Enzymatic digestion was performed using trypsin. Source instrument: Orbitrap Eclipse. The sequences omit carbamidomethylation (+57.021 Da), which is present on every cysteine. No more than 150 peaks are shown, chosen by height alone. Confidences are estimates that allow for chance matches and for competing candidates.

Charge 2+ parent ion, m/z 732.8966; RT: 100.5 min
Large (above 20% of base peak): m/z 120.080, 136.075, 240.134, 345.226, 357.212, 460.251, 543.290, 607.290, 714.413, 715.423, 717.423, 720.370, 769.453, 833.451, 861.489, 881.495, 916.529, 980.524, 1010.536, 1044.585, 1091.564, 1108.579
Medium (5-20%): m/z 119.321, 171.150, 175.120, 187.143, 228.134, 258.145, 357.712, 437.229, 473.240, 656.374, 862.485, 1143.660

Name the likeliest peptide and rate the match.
{"ASVVQFLLM(ox)N(deam)GLR": 0.99}

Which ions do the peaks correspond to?
175.120 [y1], 345.226 [y3], 460.251 [y4], 607.290 [y5], 720.370 [y6], 833.451 [y7], 980.524 [y8], 1108.579 [y9], 258.145 [b3], 357.212 [b4], 543.290 [y5-CH4SO], 656.374 [y6-CH4SO], 769.453 [y7-CH4SO], 916.529 [y8-CH4SO], 1044.585 [y9-CH4SO], 1091.564 [y9-NH3], 1143.660 [y10-CH4SO], 240.134 [b3-H2O], 228.134 [internal VQ], 120.080 [imm F]

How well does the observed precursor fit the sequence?
The mass error is -1.4 ppm, as the calculated m/z is 732.8976.